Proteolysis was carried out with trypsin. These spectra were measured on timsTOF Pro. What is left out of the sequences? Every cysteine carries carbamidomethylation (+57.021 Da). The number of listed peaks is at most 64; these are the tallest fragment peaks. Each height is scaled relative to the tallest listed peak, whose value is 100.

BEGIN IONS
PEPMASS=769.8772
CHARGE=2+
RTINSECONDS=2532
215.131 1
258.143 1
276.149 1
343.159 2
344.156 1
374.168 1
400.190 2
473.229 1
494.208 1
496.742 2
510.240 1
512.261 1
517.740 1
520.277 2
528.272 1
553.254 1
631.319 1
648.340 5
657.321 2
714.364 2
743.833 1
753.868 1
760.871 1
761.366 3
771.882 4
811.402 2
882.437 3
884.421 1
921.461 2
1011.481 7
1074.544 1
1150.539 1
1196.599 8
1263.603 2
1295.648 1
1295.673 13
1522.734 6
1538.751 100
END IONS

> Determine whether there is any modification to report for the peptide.
No, nothing to report.

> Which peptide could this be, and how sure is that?
NEVGKEAYQMLEK
Chance of being right: 99%

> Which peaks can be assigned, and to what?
{"520.28": "y4", "648.34": "y5", "811.40": "y6", "882.44": "y7", "1011.48": "y8", "1196.60": "y10", "1295.67": "y11", "343.16": "b3", "400.19": "b4", "528.27": "b5", "657.32": "b6", "510.24": "b9^2", "1150.54": "b10", "1263.60": "b11", "258.14": "y2-18", "631.32": "y5-17", "760.87": "precursor-18^2", "761.37": "precursor-17^2", "1538.75": "precursor", "494.21": "internal-AYQM"}

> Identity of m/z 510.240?
The ion b9^2 gives the peak at m/z 510.240; it corresponds to the first 9 residues (NEVGKEAYQ), charge 2+.

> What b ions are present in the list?
b3, b4, b5, b6, b9, b10 and b11.

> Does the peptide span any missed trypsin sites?
1, C-terminal to K5.